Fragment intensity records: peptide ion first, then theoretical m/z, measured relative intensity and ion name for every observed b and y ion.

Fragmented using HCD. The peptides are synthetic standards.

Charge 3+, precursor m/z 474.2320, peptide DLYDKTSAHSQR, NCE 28
175.119; I=2 y1+
229.118; I=15 b2+
264.138; I=9 y4++
299.656; I=1 y5++
303.178; I=2 y2+
343.172; I=3 y6++
390.210; I=16 y3+
392.182; I=5 b3+
393.696; I=5 y7++
457.744; I=27 y8++
507.209; I=1 b4+
515.257; I=33 y9++
516.243; I=4 b9++
527.268; I=9 y4+
559.759; I=1 b10++
596.789; I=100 y10++
598.306; I=5 y5+
653.331; I=1 y11++
685.338; I=9 y6+
786.385; I=12 y7+
823.383; I=1 b7+
894.420; I=2 b8+
914.480; I=1 y8+

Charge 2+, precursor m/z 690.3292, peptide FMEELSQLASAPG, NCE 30
173.092; I=100 y2+
244.129; I=5 y3+
279.116; I=3 b2+
408.159; I=2 b3+
537.201; I=3 b4+
650.285; I=4 b5+
865.376; I=6 b7+
978.460; I=3 b8+

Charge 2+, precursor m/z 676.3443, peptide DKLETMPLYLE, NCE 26
148.060; I=49 y1+
244.129; I=5 b2+
261.145; I=100 y2+
357.213; I=3 b3+
408.202; I=15 b7++
424.208; I=17 y3+
464.744; I=9 b8++
486.256; I=12 b4+
546.276; I=21 b9++
587.304; I=8 b5+
602.818; I=5 b10++
634.345; I=59 y5+
718.344; I=44 b6+
765.385; I=9 y6+
815.397; I=4 b7+
866.433; I=2 y7+
928.481; I=70 b8+
995.475; I=1 y8+
1091.544; I=89 b9+
1204.628; I=13 b10+

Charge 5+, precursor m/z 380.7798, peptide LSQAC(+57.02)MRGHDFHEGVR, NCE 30
175.119; I=36 y1+
201.123; I=6 b2+
274.187; I=4 y2+
287.140; I=2 y7+++
299.159; I=76 y5++
331.209; I=69 y3+
372.693; I=46 y6++
403.867; I=3 y10+++
430.206; I=9 y7++
447.547; I=11 y11+++
460.251; I=100 y4+
498.736; I=2 y8++
500.891; I=11 y12+++
524.570; I=42 y13+++
527.247; I=3 y9++
597.310; I=41 y5+
670.817; I=12 y11++
744.379; I=22 y6+
750.833; I=8 y12++
859.406; I=10 y7+
1053.486; I=2 y9+

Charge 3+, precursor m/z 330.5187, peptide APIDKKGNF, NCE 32
166.086; I=94 y1+
169.097; I=34 b2+
411.229; I=44 y7++
459.756; I=17 y8++
465.246; I=94 y4+
593.341; I=49 y5+
708.367; I=100 y6+
821.452; I=31 y7+

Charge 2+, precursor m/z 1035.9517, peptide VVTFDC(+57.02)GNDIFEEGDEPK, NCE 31
147.113; I=13 y1+
199.144; I=97 b2+
244.166; I=88 y2+
300.192; I=50 b3+
373.208; I=12 y3+
488.235; I=5 y4+
545.257; I=71 y5+
562.287; I=4 b5+
674.299; I=57 y6+
675.296; I=13 y12++
803.342; I=50 y7+
950.410; I=100 y8+
1008.409; I=10 b9+
1063.494; I=40 y9+
1178.521; I=22 y10+
1292.564; I=13 y11+
1349.586; I=45 y12+
1509.616; I=23 y13+
1624.643; I=24 y14+

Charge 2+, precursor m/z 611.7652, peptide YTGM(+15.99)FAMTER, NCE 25
175.119; I=8 y1+
265.118; I=36 b2+
304.162; I=4 y2+
322.140; I=8 b3+
405.209; I=19 y3+
451.199; I=10 y7++
469.175; I=12 b4+
479.710; I=8 y8++
530.234; I=27 y9++
536.250; I=25 y4+
607.287; I=44 y5+
687.281; I=3 b6+
754.355; I=66 y6+
901.391; I=13 y7+
958.412; I=100 y8+
1059.460; I=27 y9+

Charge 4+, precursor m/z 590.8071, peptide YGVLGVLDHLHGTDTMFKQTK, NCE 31
147.113; I=24 y1+
221.092; I=61 b2+
248.160; I=6 y2+
320.160; I=59 b3+
326.195; I=3 y5++
376.219; I=6 y3+
433.245; I=5 b4+
442.239; I=19 y7++
504.314; I=15 y4+
515.261; I=6 y13+++
553.603; I=5 y14+++
578.787; I=9 y10++
624.321; I=19 y16+++
643.328; I=100 y17+++
647.316; I=16 y11++
651.382; I=13 y5+
681.023; I=89 y18+++
703.858; I=7 y12++
714.045; I=7 y19+++
733.053; I=17 y20+++
772.388; I=22 y13++
829.901; I=17 y14++
883.471; I=9 y7+
886.443; I=31 y15++
935.978; I=8 y16++
964.488; I=30 y17++
998.498; I=5 y8+
1021.030; I=9 y18++
1156.567; I=5 y10+

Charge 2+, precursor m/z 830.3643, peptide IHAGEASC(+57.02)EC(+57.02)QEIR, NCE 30
175.119; I=10 y1+
251.150; I=93 b2+
288.203; I=6 y2+
322.187; I=33 b3+
508.251; I=6 b5+
705.335; I=6 y5+
773.822; I=92 y13++
1152.477; I=34 y9+
1338.541; I=47 y11+
1409.578; I=100 y12+

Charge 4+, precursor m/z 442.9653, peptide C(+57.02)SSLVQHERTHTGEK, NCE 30
147.113; I=24 y1+
217.616; I=1 y4++
248.070; I=17 b2+
276.155; I=4 y2+
286.145; I=1 y5++
333.177; I=14 y3+
335.102; I=10 b3+
365.516; I=12 y9+++
408.202; I=7 y10+++
414.720; I=9 y7++
434.225; I=28 y4+
441.225; I=39 y11+++
448.186; I=9 b4+
478.920; I=31 y12+++
479.241; I=51 y8++
507.930; I=39 y13+++
536.941; I=19 y14+++
541.583; I=4 b14+++
547.254; I=7 b5+
547.771; I=90 y9++
549.261; I=6 b9++
571.283; I=5 y5+
611.800; I=63 y10++
661.334; I=100 y11++
672.331; I=3 y6+
717.876; I=28 y12++
761.392; I=10 y13++
828.432; I=2 y7+
957.475; I=5 y8+
1094.534; I=3 y9+

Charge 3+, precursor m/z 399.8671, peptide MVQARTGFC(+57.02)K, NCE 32
147.113; I=64 y1+
231.116; I=16 b2+
307.143; I=66 y2+
359.175; I=1 b3+
384.695; I=3 y6++
420.213; I=35 y7++
454.212; I=7 y3+
484.243; I=100 y8++
511.233; I=12 y4+
533.777; I=79 y9++
612.281; I=11 y5+
768.382; I=9 y6+
839.419; I=41 y7+
967.478; I=15 y8+